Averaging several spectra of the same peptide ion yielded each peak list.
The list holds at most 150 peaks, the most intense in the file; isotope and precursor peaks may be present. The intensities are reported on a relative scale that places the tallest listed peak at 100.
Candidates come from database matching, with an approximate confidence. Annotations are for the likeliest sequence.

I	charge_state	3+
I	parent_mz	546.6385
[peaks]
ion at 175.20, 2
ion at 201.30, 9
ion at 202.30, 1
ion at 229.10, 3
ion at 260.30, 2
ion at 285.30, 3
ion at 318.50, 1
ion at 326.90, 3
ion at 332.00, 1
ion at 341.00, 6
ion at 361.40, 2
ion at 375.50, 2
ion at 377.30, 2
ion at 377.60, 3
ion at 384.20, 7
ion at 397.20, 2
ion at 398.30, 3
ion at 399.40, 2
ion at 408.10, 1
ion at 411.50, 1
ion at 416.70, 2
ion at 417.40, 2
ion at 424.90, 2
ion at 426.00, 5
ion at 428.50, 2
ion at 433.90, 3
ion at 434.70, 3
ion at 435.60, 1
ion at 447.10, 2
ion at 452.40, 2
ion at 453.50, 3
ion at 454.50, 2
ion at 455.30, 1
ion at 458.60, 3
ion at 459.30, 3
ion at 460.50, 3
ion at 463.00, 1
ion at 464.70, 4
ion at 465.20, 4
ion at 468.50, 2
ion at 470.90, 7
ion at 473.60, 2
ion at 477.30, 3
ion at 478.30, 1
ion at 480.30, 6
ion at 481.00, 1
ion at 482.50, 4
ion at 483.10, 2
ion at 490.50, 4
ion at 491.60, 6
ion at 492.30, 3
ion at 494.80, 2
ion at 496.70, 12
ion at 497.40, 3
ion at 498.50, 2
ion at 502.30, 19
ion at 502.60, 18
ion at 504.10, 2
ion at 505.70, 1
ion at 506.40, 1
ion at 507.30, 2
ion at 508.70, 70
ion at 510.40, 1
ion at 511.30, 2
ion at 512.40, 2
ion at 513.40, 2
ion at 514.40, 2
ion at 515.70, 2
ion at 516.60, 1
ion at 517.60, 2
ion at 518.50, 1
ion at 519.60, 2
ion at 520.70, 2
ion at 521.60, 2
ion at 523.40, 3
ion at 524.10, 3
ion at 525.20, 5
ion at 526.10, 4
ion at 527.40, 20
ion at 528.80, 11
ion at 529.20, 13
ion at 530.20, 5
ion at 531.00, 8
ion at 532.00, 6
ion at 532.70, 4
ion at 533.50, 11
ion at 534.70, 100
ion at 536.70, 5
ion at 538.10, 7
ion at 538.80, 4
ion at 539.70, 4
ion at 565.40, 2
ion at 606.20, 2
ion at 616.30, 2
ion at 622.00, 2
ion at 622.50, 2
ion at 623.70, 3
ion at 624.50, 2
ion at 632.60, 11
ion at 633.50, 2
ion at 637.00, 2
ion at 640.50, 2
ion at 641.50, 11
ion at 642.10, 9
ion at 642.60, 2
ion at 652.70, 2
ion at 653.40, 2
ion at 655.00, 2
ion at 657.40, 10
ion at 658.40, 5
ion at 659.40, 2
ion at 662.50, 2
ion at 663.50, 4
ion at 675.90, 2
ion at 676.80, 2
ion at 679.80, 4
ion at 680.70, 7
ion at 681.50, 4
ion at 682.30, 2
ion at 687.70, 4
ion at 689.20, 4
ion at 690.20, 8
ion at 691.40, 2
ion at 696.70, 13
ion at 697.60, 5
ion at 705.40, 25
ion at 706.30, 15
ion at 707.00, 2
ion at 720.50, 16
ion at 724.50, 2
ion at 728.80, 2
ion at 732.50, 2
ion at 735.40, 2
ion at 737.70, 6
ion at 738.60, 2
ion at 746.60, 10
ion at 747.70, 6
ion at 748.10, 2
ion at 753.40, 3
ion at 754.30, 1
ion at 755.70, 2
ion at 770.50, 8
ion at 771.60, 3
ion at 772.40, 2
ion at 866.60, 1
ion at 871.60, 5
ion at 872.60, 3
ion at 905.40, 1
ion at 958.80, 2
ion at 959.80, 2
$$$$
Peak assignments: 201.30 a2+, 229.10 b2+, 260.30 y2+, 508.70 y13+++, 527.40 y4-NH3+, 632.60 y11-H2O++, 641.50 y11++, 657.40 y5+, 658.40 y5+ iso1, 705.40 y12++, 746.60 b13++, 770.50 y6+, 771.60 y6+ iso1, 871.60 y7+, 872.60 y7+ iso1
Sequences that fit:
- DIKADHSTLLFHLK - confident
Elemental formula: C75H120N20O21; Theoretical neutral mass: 1636.8937 Da; Protein match: Asialoglycoprotein receptor 2 (Asgr2, P08290); Order taken from the database: A4-S7, L10-H12

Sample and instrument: Source organism: Rattus norvegicus. Fragmentation = CID. Low-resolution MS/MS; allow 0.5 m/z on fragment masses.